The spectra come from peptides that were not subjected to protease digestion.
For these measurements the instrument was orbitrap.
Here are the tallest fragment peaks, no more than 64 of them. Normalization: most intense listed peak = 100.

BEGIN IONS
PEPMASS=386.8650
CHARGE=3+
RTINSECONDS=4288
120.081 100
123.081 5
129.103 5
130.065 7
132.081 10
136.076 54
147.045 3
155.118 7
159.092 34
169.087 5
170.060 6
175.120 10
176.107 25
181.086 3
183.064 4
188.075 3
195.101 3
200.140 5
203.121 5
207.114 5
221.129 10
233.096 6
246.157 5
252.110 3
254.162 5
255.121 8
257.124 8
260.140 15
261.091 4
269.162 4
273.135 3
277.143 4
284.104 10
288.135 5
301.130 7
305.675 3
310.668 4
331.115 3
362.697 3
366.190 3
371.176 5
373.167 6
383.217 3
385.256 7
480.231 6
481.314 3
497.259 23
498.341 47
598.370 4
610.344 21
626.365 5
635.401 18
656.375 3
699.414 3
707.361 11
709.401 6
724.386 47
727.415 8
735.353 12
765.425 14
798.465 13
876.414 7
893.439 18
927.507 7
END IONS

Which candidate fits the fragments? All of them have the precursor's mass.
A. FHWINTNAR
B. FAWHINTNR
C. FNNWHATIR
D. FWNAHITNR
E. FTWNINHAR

The answer is FTWNINHAR, option E.

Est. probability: 0.99
Labelled peaks:
120.081	imm F
724.386	y6
159.092	imm W
497.259	y4
610.344	y5
893.439	y7-NH3
260.140	int. TW-CO
707.361	y6-NH3
175.120	y1
221.129	a2
301.130	int. WN
480.231	y4-NH3
246.157	y2
288.135	int. TW
252.110	int. NH
273.135	int. WN-CO
383.217	y3
362.697	y6++
366.190	y3-NH3
305.675	y5++